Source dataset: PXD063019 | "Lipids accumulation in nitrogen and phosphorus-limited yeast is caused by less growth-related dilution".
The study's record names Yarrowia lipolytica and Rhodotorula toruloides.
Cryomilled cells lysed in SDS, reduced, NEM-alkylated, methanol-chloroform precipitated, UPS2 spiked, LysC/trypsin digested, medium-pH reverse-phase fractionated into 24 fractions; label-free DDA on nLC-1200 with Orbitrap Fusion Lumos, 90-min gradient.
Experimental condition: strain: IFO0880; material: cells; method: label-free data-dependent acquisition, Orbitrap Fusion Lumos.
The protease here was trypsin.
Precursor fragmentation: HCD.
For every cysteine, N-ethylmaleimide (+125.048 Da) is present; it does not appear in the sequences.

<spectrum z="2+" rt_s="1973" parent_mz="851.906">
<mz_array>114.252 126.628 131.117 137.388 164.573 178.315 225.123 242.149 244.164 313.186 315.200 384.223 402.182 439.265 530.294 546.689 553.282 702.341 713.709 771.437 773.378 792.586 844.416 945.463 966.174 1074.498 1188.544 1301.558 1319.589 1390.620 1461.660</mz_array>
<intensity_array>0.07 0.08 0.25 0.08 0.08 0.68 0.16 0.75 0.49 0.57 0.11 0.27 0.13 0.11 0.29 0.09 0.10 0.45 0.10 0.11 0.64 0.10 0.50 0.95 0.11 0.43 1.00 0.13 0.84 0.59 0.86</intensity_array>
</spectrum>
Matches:
* LQAAMNETAAGDGASAPK (99%)
PTMs: none
Elemental formula: C69H115N21O27S
Monoisotopic mass: 1701.7992 Da
Order taken from the database: L1-Q2, G11-D12, G13-A14, P17-K18
Fragment ions: 1188.54 y13, 945.46 y11, 1461.66 y16, 1319.59 y14, 242.15 b2, 773.38 y9, 1390.62 y15, 313.19 b3, 844.42 y10, 244.16 y2, 702.34 y8, 1074.50 y12, 530.29 y6, 384.22 b4, 225.12 b2-NH3, 402.18 internal-QAAM, 1301.56 b14, 315.20 y3